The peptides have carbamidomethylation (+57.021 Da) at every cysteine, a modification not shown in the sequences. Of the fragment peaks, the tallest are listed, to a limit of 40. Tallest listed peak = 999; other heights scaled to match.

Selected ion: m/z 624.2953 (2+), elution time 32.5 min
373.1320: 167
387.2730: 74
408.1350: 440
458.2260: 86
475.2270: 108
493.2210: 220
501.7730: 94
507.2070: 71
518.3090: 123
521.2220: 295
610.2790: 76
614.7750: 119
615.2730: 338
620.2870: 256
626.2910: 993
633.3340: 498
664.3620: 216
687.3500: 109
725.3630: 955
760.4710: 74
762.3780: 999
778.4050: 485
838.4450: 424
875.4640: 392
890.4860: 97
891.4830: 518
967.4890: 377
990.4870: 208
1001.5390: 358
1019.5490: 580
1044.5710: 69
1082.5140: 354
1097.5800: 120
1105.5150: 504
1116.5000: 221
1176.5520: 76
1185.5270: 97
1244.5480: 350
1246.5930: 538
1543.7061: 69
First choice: AADDLEDMLVR, 99%
Chemical formula: C51H86N14O20S; Mass error: -8.3 ppm; Intensity explained: 25%; Bond coverage: 8 of 10; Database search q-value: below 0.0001; Protein match: Nucleoporin Nup159/Nup146 N-terminal domain-containing protein (PDIGIT_LOCUS11973, A0A9W4UQA7); Species: Periconia digitata; Order not fixed by the main ion series: L9-R11
Interpreted peaks: 387.2730 y3 +LVR, 518.3090 y4 +M, 633.3340 y5 +D, 762.3780 y6 +E, 875.4640 y7 +L, 990.4870 y8 +D, 1105.5150 y9 +D, 1176.5520 y10 +A, 373.1320 b4

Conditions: The sample was taken from Periconia digitata. Experimental condition: strain: Y3 (CNCM I-4278); material: mycelium. The protease used was trypsin. The spectra were recorded on timsTOF Pro.